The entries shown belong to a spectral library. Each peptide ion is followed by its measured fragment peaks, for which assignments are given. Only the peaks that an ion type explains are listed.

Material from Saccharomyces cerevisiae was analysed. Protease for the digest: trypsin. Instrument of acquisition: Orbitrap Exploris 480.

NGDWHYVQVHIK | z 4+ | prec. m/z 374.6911
101.071 <18> = imm Q;
110.071 <66> = imm H;
129.102 <100> = y1-H2O;
130.086 <48> = y1-NH3;
136.076 <30> = imm Y;
147.113 <45> = y1;
159.092 <24> = imm W;
260.196 <27> = y2;
341.863 <21> = y8(3+);
397.257 <17> = y3;
496.324 <13> = y4;
624.382 <18> = y5
Conf.: 0.99

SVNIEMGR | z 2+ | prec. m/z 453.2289
158.093 <3> = y1-NH3;
159.113 <99> = a2;
175.119 <7> = y1;
187.108 <22> = b2;
200.140 <14> = internal NI-CO;
215.114 <3> = y2-NH3;
228.134 <5> = internal NI;
232.141 <4> = y2;
301.151 <9> = b3;
346.153 <4> = y3-NH3;
357.178 <4> = internal NIE;
363.181 <18> = y3;
474.212 <5> = y4-H2O;
492.224 <37> = y4;
605.308 <23> = y5;
702.323 <18> = y6-NH3;
719.350 <100> = y6
Conf.: 0.99

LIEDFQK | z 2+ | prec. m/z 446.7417
101.071 <10> = imm Q;
102.055 <5> = imm E;
120.081 <22> = imm F;
129.102 <27> = y1-H2O;
130.086 <8> = y1-NH3;
147.113 <12> = y1;
199.180 <100> = a2;
227.176 <7> = b2;
243.134 <5> = internal IE;
245.077 <13> = internal ED;
257.161 <8> = y2-H2O;
258.145 <20> = y2-NH3;
275.170 <15> = y2;
276.135 <16> = internal FQ;
358.162 <7> = internal IED;
374.134 <7> = internal EDF-H2O;
391.160 <6> = internal DFQ;
392.147 <8> = internal EDF;
422.240 <23> = y3;
537.269 <21> = y4;
648.300 <20> = y5-H2O;
649.285 <7> = y5-NH3;
666.308 <83> = y5;
779.391 <39> = y6
Conf.: 0.99

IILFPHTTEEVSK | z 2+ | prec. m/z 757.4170
120.080 <5> = imm F;
129.102 <23> = y1-H2O;
147.113 <8> = y1;
199.180 <39> = a2;
227.176 <81> = b2;
234.145 <13> = y2;
235.120 <10> = internal PH;
340.260 <30> = b3;
456.723 <7> = y8-H2O(2+);
465.731 <17> = y8(2+);
505.252 <10> = y9-H2O(2+);
514.256 <39> = y9(2+);
587.789 <17> = y10(2+);
644.333 <8> = y11(2+);
692.344 <6> = y6;
695.299 <11> = internal PHTTEE;
793.394 <16> = y7;
930.453 <14> = y8;
1009.493 <9> = y9-H2O;
1027.506 <100> = y9;
1174.568 <21> = y10;
1181.610 <6> = b10;
1287.651 <21> = y11
Conf.: 0.99